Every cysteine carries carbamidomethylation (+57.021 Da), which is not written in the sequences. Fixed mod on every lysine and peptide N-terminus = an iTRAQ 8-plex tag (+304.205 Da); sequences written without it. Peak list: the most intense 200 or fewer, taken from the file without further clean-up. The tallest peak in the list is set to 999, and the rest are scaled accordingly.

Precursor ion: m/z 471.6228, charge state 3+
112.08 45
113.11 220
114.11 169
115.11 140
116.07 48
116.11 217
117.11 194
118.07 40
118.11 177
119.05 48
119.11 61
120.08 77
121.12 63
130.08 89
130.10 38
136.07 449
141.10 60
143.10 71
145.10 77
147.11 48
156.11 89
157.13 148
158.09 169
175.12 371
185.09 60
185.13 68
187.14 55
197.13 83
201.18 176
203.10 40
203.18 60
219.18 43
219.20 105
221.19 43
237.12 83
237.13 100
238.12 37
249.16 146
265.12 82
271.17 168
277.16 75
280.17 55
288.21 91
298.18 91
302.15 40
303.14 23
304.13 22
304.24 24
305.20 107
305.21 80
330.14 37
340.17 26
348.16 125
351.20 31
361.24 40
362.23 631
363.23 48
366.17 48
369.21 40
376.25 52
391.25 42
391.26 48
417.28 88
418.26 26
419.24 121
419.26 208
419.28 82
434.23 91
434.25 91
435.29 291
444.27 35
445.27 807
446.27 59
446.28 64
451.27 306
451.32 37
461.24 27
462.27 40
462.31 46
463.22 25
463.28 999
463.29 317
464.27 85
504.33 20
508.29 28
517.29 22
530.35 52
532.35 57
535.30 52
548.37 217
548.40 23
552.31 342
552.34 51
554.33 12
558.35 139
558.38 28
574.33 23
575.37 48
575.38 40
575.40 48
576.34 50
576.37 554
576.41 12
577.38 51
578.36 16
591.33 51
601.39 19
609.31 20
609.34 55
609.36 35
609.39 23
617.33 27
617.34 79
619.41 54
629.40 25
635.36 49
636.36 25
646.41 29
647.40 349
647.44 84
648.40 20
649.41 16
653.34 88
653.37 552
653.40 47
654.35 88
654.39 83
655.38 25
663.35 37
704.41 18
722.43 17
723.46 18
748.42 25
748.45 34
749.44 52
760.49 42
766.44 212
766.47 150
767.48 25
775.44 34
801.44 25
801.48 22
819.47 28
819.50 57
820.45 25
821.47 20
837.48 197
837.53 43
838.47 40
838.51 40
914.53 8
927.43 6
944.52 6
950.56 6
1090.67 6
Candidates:
#1 GTIALTTYLR (prob. 99%)
Precursor error: +8.8 ppm | Bond coverage: 9 of 9 | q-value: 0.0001 | Precursor neutral mass: 1411.847 Da | Residues the ladder does not order: none
Annotation: b2 (463.28), b2-H2O (445.27), b1 (362.23), b3 (576.37), y5 (653.37), imm(Y) (136.07), y1 (175.12), b4 (647.40), y4 (552.31), y3 (451.27), a2 (435.29), reporter (113.11), reporter (116.11), a3 (548.37), y6 (766.44), y7 (837.48), reporter (117.11), reporter (118.11), reporter (114.11), y1-NH3 (158.09), y2-NH3 (271.17), reporter (115.11), b3-H2O (558.35), y7(2+) (419.24), y2 (288.21), y3-NH3 (434.23), int(IA) (185.13), reporter (121.12), reporter (119.11), a4 (619.41), y4-NH3 (535.30), y5-H2O (635.36), b5 (760.49), int(TT) (203.10), y6-H2O (748.45), y7-H2O (819.47), b4-H2O (629.40), y7-NH3 (820.45), y5-H2O iso1 (636.36), b4 iso1 (648.40), y8 (950.56)

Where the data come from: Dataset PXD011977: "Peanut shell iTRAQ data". Origin (species): Arachis hypogaea. Conditions of this sample: run type: fraction series; material: shell; extract: high-pH reversed-phase peptide fraction; itraq channels: mixed treatment conditions. The digestion used trypsin. Measurements were performed with TripleTOF 5600 as the instrument.